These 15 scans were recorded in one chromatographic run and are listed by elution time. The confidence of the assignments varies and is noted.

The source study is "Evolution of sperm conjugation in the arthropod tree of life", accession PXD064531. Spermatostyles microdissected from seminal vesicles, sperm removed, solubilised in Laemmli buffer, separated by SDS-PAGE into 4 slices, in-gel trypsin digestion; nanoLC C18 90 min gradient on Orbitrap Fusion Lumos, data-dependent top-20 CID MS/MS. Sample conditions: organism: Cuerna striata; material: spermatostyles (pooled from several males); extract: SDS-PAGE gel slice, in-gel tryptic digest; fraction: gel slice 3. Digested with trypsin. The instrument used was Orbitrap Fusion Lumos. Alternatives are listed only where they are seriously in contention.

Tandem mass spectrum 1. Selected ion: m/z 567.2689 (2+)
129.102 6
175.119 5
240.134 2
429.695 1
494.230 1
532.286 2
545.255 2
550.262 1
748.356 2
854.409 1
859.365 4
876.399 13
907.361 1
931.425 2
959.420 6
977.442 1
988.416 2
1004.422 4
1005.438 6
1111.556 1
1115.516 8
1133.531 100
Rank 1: KEPTETNHR plus a sodium ion in place of a proton (+21.982 Da), site not determined (0.40)
Peak labels:
175.119 y1
876.399 y7
1005.438 y8
959.420 b8
859.365 y7-NH3
429.695 y7-H2O++
988.416 y8-NH3
240.134 b2-H2O
931.425 a8
1133.531 precursor

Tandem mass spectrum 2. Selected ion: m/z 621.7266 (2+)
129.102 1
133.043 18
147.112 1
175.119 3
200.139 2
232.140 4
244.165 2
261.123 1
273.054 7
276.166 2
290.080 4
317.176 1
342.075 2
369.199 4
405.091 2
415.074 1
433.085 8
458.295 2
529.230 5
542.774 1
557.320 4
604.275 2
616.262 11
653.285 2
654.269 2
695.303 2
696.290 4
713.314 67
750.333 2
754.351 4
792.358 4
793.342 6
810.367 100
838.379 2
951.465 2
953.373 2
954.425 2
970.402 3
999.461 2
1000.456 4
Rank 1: C[Pyro-carbamidomethyl]EC[Carbamidomethyl]PPSC[Carbamidomethyl]HGR (0.75)
Peak labels:
175.119 y1
232.140 y2
369.199 y3
529.230 y4
616.262 y5
713.314 y6
810.367 y7
970.402 y8
273.054 b2
433.085 b3
695.303 y6-H2O
696.290 y6-NH3
792.358 y7-H2O
793.342 y7-NH3
953.373 y8-NH3
415.074 b3-H2O
405.091 a3
290.080 internal-EC[Carbamidomethyl]
133.043 imm C(cam)

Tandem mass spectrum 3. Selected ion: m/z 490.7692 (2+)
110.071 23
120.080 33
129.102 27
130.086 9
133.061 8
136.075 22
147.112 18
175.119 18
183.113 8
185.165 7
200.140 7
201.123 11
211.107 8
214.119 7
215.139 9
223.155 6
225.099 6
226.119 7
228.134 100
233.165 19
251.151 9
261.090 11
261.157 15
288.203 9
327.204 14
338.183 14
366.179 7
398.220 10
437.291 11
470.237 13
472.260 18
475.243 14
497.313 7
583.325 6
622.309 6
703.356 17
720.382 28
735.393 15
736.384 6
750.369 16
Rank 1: FIHISHLN (0.98)
Modifications: none; Backbone bonds with an ion: 5 of 7; From protein: NADH dehydrogenase [ubiquinone] 1 alpha subcomplex subunit 9, mitochondrial (g.19242, A0A1B6FU20); Protein positions: 182-189; Order taken from the database: F1-I2, S5-H6
Peak labels:
133.061 y1
470.237 y4
583.325 y5
720.382 y6
261.157 b2
398.220 b3
735.393 b6
228.134 y2-H2O
366.179 y3-NH3
703.356 y6-NH3
233.165 a2
338.183 internal-HIS
475.243 internal-HISH
110.071 imm H
120.080 imm F

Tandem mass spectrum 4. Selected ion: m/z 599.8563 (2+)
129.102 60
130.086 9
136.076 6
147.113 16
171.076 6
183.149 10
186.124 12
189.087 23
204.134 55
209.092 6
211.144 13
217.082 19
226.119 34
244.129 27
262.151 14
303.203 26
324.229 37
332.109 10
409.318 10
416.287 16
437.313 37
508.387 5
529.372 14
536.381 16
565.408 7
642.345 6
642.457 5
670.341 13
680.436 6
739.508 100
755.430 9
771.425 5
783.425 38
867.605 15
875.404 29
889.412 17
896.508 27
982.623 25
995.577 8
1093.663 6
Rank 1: unidentified

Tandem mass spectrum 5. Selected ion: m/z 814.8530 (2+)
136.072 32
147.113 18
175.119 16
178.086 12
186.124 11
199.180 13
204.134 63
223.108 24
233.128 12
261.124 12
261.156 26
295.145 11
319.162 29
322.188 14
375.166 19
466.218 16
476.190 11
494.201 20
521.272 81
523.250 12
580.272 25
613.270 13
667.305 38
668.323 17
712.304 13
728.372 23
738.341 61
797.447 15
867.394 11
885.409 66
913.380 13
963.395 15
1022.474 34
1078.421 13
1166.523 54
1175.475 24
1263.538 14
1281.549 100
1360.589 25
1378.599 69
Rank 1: YSPN[Deamidated]GSHFASGGFDGK (0.90)
Modifications: deamidation on N4; Backbone bonds with an ion: 12 of 15; From protein: Actin-interacting protein 1 (g.37896, A0A1B6EZP9); Protein positions: 197-212; Order taken from the database: Y1-S2, G5-S6, G12-F13
Peak labels:
147.113 y1
204.134 y2
319.162 y3
523.250 y5
580.272 y6
667.305 y7
738.341 y8
885.409 y9
1022.474 y10
1166.523 y12
1281.549 y13
1378.599 y14
186.124 y2-H2O
867.394 y9-H2O
1263.538 y13-H2O
1360.589 y14-H2O
223.108 a2
494.201 internal-PN[Deamidated]GSH

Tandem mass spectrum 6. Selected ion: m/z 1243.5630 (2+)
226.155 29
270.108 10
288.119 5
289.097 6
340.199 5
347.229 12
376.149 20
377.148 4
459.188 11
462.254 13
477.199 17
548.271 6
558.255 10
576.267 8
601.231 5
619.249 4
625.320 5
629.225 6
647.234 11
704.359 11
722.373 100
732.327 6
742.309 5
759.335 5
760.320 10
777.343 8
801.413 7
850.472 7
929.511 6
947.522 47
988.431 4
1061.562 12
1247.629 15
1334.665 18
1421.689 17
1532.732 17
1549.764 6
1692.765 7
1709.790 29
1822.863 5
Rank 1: GTEFN[Deamidated]NLC[Carbamidomethyl]QSSGENPKPYDTVK (0.55); or GTEFNN[Deamidated]LC[Carbamidomethyl]QSSGENPKPYDTVK (0.40)
Localization is not certain.
From protein: Uncharacterized protein (g.18179, A0A1B6FYU9); Protein positions: 205-226
Peak labels under the best match:
347.229 y3
462.254 y4
625.320 y5
722.373 y6
850.472 y7
947.522 y8
1061.562 y9
1247.629 y11
1334.665 y12
1421.689 y13
1549.764 y14
1709.790 y15
1822.863 y16
288.119 b3
777.343 b7
704.359 y6-H2O
929.511 y8-H2O
1532.732 y14-NH3
1692.765 y15-NH3
270.108 b3-H2O
647.234 b6-NH3
759.335 b7-H2O
760.320 b7-NH3
226.155 internal-PK
289.097 internal-C[Carbamidomethyl]Q
340.199 internal-NPK
376.149 internal-PYD
377.148 internal-FN[Deamidated]N
477.199 internal-PYDT
576.267 internal-PYDTV

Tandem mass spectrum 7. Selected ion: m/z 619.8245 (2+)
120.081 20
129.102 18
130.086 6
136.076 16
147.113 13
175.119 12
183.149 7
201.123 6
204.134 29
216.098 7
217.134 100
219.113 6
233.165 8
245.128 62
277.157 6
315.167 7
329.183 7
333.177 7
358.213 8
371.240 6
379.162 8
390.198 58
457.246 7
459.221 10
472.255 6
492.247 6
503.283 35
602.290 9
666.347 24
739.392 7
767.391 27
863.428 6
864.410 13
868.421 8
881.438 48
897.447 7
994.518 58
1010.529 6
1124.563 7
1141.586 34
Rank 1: PFLNTYLGEGK (0.99)
Modifications: none; Backbone bonds with an ion: 10 of 10; From protein: Peptidase S1 domain-containing protein (g.13287, A0A1B6GE75); Protein positions: 31-41; Order taken from the database: none
Peak labels:
147.113 y1
204.134 y2
333.177 y3
390.198 y4
503.283 y5
666.347 y6
767.391 y7
881.438 y8
994.518 y9
1141.586 y10
245.128 b2
358.213 b3
472.255 b4
129.102 y1-H2O
130.086 y1-NH3
315.167 y3-H2O
863.428 y8-H2O
864.410 y8-NH3
1124.563 y10-NH3
217.134 a2
216.098 internal-NT
277.157 internal-YL
329.183 internal-LNT
379.162 internal-NTY
492.247 internal-LNTY
120.081 imm F
136.076 imm Y

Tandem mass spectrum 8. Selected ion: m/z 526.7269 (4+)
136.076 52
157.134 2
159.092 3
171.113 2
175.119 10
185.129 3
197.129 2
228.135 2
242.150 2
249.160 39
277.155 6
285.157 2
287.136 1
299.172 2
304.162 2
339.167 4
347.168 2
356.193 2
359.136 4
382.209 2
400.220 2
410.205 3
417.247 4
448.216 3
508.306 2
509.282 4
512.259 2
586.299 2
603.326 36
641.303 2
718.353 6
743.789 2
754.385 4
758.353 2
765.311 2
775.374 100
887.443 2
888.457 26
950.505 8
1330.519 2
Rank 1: NDYIWDHVNYAGAVTGDR with a calcium ion in place of two protons (+37.947 Da); the site is not settled (0.35)
Peak labels:
175.119 y1
347.168 y3
448.216 y4
743.789 b12++
228.135 internal-GAV
299.172 internal-AGAV
136.076 imm Y
159.092 imm W

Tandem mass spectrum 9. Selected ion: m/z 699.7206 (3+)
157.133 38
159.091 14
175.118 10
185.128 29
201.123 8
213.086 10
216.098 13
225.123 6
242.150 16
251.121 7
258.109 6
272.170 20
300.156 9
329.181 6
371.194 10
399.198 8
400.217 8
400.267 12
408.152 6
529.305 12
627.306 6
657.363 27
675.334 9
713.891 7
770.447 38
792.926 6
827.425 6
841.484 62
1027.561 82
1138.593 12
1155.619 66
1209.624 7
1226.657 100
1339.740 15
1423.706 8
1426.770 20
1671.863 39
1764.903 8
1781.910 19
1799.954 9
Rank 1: unknown

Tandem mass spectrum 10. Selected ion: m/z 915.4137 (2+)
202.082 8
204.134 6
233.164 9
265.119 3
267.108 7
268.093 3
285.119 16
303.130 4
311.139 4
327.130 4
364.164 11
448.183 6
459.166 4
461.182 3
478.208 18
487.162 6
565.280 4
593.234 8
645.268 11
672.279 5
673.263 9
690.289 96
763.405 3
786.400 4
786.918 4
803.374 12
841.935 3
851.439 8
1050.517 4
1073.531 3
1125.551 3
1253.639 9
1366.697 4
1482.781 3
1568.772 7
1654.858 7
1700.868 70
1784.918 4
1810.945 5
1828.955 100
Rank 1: no reliable match

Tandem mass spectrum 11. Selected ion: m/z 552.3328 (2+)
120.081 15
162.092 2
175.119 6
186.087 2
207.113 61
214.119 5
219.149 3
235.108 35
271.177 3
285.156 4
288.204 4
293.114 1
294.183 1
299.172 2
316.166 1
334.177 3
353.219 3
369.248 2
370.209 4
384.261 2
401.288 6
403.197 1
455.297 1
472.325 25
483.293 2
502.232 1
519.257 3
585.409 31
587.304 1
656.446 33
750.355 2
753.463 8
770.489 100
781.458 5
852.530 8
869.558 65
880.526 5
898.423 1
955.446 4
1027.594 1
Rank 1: SFVNALAIVR[Methyl] (0.40)
Peak labels:
288.204 y2
401.288 y3
472.325 y4
585.409 y5
656.446 y6
770.489 y7
869.558 y8
235.108 b2
334.177 b3
519.257 b5
271.177 y2-NH3
384.261 y3-NH3
455.297 y4-NH3
753.463 y7-NH3
852.530 y8-NH3
316.166 b3-H2O
502.232 b5-NH3
207.113 a2
186.087 internal-NA
214.119 internal-VN
285.156 internal-VNA
299.172 internal-NAL
369.248 internal-ALAI
370.209 internal-NALA
120.081 imm F

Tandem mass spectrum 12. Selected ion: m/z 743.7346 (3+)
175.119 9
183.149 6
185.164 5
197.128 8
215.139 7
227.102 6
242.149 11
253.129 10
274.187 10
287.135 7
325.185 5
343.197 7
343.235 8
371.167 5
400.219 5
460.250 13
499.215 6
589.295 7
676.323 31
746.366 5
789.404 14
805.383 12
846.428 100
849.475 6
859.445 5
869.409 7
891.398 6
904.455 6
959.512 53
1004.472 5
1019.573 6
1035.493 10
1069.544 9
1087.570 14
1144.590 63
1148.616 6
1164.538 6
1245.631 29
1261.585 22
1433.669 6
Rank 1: unidentified

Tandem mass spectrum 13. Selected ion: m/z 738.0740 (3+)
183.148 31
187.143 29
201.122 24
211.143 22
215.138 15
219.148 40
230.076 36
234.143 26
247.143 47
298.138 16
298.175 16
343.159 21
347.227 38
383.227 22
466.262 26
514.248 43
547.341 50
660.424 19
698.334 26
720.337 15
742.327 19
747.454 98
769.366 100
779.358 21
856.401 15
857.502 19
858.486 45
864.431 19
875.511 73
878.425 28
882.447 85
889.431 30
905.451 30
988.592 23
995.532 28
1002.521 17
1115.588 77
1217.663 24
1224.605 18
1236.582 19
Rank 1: APSPLSTDIINN[Deamidated]IQSISILSK (0.50); or APSPLSTDIIN[Deamidated]NIQSISILSK (0.40)
From protein: Uncharacterized protein (g.29253, A0A1B6FKC2); Protein positions: 88-108
Peak labels under the best match:
234.143 y2
347.227 y3
547.341 y5
660.424 y6
747.454 y7
875.511 y8
988.592 y9
1217.663 y11
466.262 b5
769.366 b8
882.447 b9
995.532 b10
1224.605 b12
857.502 y8-H2O
858.486 y8-NH3
864.431 b9-H2O
183.148 internal-PL-CO
201.122 internal-LS
211.143 internal-PL
230.076 internal-NN[Deamidated]
298.175 internal-SPL
343.159 internal-INN[Deamidated]
514.248 internal-PLSTD

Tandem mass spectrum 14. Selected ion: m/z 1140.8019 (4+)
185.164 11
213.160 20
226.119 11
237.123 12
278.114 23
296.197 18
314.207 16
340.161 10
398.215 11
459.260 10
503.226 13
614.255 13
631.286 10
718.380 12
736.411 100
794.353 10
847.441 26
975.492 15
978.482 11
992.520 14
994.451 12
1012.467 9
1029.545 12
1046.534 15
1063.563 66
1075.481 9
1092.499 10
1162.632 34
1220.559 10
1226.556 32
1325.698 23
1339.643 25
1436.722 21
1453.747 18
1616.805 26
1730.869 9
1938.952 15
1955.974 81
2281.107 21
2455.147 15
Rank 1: LVTYFGN[Deamidated]SEVDLYNVINYGQGEQPQNYQYVAQQPQLNHK (0.80)
Peak labels:
398.215 y3
736.411 y6
992.520 y8
1063.563 y9
1162.632 y10
1325.698 y11
1453.747 y12
1616.805 y13
1730.869 y14
1955.974 y16
978.482 y16++
2455.147 y21
213.160 b2
314.207 b3
1012.467 b9
1226.556 b11
1339.643 b12
847.441 y7-NH3
975.492 y8-NH3
1046.534 y9-NH3
1436.722 y12-NH3
1938.952 y16-NH3
296.197 b3-H2O
459.260 b4-H2O
994.451 b9-H2O
185.164 a2
226.119 internal-QP
278.114 internal-YN
340.161 internal-PQN
503.226 internal-PQNY
631.286 internal-PQNYQ

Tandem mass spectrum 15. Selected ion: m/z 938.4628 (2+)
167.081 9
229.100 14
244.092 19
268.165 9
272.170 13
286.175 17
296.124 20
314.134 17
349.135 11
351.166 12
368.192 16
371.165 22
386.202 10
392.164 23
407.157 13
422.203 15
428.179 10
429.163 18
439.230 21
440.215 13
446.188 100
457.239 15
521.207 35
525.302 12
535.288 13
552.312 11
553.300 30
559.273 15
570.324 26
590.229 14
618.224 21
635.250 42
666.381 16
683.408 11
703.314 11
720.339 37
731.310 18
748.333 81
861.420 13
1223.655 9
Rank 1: ANVTALLPMYENLPSEN (0.90)
Modifications: none; Backbone bonds with an ion: 7 of 16; From protein: Cytosol aminopeptidase domain-containing protein (g.27273, A0A1B6GLC1); Protein positions: 238-254; Order taken from the database: A1-T4, P8-N12, S15-N17
Peak labels:
349.135 y3
446.188 y4
559.273 y5
386.202 b4
457.239 b5
570.324 b6
683.408 b7
244.092 y2-H2O
428.179 y4-H2O
429.163 y4-NH3
368.192 b4-H2O
439.230 b5-H2O
440.215 b5-NH3
552.312 b6-H2O
553.300 b6-NH3
666.381 b7-NH3
229.100 internal-PM
268.165 internal-TAL-H2O
286.175 internal-TAL
296.124 internal-PSE-H2O
314.134 internal-PSE
392.164 internal-PMY
407.157 internal-YEN
521.207 internal-PMYE
635.250 internal-PMYEN
748.333 internal-PMYENL